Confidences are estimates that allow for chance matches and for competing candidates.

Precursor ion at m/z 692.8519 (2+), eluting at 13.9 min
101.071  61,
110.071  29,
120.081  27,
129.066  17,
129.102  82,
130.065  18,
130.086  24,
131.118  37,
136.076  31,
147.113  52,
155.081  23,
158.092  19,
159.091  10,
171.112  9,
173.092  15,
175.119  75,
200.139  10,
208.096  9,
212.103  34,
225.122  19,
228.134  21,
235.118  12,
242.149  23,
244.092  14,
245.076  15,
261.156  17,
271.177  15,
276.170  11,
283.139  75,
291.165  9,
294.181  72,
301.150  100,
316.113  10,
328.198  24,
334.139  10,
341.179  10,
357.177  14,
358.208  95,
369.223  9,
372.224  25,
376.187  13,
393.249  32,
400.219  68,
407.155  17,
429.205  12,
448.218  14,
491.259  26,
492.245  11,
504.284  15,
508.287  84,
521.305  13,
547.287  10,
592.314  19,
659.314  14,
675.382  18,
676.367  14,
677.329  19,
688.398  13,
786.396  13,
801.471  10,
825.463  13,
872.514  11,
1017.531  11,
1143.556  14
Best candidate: LQDEIDEALPNK [confident]
Molecular formula: C59H97N15O23 | Intensity explained: 25% | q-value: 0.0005 | Protein's organism: Mus musculus | Observed mass: 1383.689 Da | Stretches of unproven order: L1-Q2, E4-I5, D6-L9
Peak annotations: 101.071 -> imm Q; 129.102 -> y1-H2O; 130.086 -> y1-NH3; 147.113 -> y1; 225.122 -> b2-NH3; 242.149 -> b2; 261.156 -> y2; 341.179 -> y3-NH3; 357.177 -> b3; 358.208 -> y3; 786.396 -> y7; 1143.556 -> y10

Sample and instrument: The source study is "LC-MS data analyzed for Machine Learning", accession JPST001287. organism=Mus musculus. Recorded for this sample: strain: C57BL/6; material: liver; health: healthy adult male; extract: tryptic and Lys-C peptides. Digest: trypsin. Instrument | Q Exactive.